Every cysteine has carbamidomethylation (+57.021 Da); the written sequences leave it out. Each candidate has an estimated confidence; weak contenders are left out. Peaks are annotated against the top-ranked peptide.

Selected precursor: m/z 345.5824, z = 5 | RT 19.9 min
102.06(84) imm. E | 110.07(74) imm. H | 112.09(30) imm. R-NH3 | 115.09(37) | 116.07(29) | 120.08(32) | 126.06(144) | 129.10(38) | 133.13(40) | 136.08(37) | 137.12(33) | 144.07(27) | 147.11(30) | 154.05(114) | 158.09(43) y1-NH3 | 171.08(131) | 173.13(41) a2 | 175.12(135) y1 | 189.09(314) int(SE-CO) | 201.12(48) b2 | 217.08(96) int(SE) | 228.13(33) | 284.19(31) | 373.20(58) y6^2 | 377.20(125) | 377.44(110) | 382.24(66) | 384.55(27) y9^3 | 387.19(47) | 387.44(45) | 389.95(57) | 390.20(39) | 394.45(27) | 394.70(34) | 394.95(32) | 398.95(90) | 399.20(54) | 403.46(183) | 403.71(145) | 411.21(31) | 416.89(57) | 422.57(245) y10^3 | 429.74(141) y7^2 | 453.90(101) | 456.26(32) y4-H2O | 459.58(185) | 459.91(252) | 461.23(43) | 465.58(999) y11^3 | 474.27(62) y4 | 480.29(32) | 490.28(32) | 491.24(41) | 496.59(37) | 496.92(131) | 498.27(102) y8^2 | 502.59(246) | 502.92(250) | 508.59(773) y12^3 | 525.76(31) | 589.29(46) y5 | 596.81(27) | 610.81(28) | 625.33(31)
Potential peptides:
1) LSEENRHLRDEGLR, confident, 99%
Cleavages seen: 10 of 13 | Neutral mass: 1722.876 Da | Order taken from the database: L1-S2, E11-L13

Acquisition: The sample analysed here came from Homo sapiens. Proteolysis was carried out with trypsin. Method used for fragmentation: HCD.